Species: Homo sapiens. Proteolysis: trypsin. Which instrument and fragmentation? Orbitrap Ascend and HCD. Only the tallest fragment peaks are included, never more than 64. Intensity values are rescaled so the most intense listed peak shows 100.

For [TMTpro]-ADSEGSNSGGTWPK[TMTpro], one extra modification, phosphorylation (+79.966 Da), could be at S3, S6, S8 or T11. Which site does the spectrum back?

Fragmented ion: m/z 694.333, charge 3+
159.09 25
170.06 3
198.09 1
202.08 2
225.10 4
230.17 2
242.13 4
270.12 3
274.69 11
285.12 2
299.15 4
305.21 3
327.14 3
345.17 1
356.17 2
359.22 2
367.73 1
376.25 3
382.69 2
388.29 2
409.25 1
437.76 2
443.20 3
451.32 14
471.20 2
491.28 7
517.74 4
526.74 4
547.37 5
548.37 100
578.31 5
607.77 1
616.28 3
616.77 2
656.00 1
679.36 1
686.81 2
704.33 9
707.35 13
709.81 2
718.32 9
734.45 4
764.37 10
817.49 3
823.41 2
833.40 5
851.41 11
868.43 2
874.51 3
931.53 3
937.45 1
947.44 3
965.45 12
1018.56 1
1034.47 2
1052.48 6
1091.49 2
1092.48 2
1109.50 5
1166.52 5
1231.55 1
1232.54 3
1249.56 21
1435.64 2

The site is T11: [TMTpro]-ADSEGSNSGGT[Phospho]WPK[TMTpro]. Evidence: b8 at 1052.48, b9 at 1109.50 and b10 at 1166.52. Fits T11. Does not fit S8. Localization to T11 is in line with b6 at 851.41, b7 at 965.45 and b8 at 1052.48; localization to S6 is not. Checked against b4 at 707.35, b6 at 851.41 and b7 at 965.45: T11 fits, no fit for S3.

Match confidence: 0.99
Peak assignments: 548.37 y2, 159.09 imm. W, 1249.56 b11-98, 451.32 y1, 707.35 b4, 965.45 b7, 274.69 y2^2+, 851.41 b6, 764.37 b5, 491.28 b2, 1052.48 b8, 1109.50 b9, 833.40 b6-18, 1166.52 b10, 578.31 b3, 734.45 y3, 376.25 b1, 305.21 whole tag, 874.51 y5-98, 931.53 y6-98, 817.49 y4-98, 947.44 b7-18, 823.41 a6, 202.08 SN internal, 1091.49 b9-18, 1034.47 b8-18, 1092.48 b9-17, 359.22 y3-17^2+, 437.76 y5-98^2+, 1435.64 b12-98, 1018.56 y7-98, 937.45 a7, 409.25 y4-98^2+, 367.73 y3^2+, 679.36 a4